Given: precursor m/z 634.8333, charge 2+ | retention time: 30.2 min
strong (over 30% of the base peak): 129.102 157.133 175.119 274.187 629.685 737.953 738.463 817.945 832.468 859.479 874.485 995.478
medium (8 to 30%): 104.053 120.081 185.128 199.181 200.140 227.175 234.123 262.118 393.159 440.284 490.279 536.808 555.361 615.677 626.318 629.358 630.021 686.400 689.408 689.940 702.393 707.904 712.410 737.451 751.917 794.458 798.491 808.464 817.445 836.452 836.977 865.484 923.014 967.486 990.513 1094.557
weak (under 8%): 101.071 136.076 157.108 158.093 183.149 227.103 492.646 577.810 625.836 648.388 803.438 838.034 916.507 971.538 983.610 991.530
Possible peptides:
1) NFMFGRLEVR - 99%
Modifications: none | Formula: C57H89N17O14S | Monoisotopic mass: 1267.6496 Da | Precursor mass error: +2.0 ppm | Share of listed intensity explained: 26% | Backbone bonds with an ion: 5 of 9 | Organism: Akkermansia muciniphila | Measured neutral mass: 1267.652 Da
What each peak is:
immonium M: 104.05
immonium F: 120.08
y1-H2O: 157.11
y1-NH3: 158.09
y1: 175.12
a2: 234.12
b2: 262.12
y2: 274.19
b3: 393.16
y9^2: 577.81
parent-NH3^2: 626.32
y6-NH3: 712.41
y7-NH3: 859.48
a8: 967.49
y8-NH3: 990.51
b8: 995.48

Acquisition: The sample analysed here came from Akkermansia muciniphila ATCC BAA-835. Experimental condition: strain: MucT (ATCC BAA-835); material: cells; medium: basal medium; treatment: vehicle control; time: 21 h. The enzyme used for digestion was trypsin. The measurements used Orbitrap Exploris 480 as the mass spectrometer and HCD for fragmentation.